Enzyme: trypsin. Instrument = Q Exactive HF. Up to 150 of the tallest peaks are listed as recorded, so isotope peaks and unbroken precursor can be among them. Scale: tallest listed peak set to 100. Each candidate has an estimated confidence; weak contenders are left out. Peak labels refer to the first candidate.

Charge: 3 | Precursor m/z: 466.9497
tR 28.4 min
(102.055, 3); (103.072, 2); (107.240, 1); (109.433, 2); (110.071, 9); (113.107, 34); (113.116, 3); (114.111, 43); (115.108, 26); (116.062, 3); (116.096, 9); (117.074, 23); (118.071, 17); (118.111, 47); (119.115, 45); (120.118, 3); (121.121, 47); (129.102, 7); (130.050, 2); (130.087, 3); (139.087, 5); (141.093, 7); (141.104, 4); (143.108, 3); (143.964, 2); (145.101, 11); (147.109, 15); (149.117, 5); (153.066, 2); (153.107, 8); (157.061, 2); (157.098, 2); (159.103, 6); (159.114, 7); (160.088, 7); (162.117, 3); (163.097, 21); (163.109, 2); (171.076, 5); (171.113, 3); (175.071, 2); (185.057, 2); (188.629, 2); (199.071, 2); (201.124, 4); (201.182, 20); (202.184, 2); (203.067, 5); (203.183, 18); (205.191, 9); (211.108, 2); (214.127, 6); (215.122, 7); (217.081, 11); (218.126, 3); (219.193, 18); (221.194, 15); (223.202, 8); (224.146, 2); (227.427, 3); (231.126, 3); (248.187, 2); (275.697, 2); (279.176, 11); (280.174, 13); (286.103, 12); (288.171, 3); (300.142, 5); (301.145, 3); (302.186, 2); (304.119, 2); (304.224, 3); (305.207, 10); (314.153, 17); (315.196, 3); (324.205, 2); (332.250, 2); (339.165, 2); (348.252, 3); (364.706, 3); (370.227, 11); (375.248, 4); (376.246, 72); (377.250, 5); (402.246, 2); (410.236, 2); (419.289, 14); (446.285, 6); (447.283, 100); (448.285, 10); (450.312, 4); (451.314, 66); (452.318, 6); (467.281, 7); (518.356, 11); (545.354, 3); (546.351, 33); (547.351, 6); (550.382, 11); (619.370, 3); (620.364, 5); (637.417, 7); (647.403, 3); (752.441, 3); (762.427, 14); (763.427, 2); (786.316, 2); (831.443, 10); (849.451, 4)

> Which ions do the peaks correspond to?
  113.107 reporter
  113.116 reporter
  114.111 reporter
  115.108 reporter
  118.111 reporter
  119.115 reporter
  120.118 reporter
  121.121 reporter
  171.113 int. AV
  175.071 int. DS-CO
  199.071 int. TD-H2O
  203.067 int. DS
  217.081 int. TD
  275.697 y2++
  348.252 a1
  376.246 b1
  377.250 b1 M+1
  419.289 a2
  447.283 b2
  448.285 b2 M+1
  451.314 y1
  452.318 y1 M+1
  518.356 a3
  546.351 b3
  547.351 b3 M+1
  550.382 y2
  637.417 y3
  647.403 b4
  752.441 y4
  762.427 b5
  763.427 b5 M+1
  831.443 b6-H2O
  849.451 b6

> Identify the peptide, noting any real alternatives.
1. [+304.2054]-AAVTDSVK[+304.2054] 99%

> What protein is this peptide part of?
Importin 9 (IPO9, A0A452EQA5), residues 459 to 466.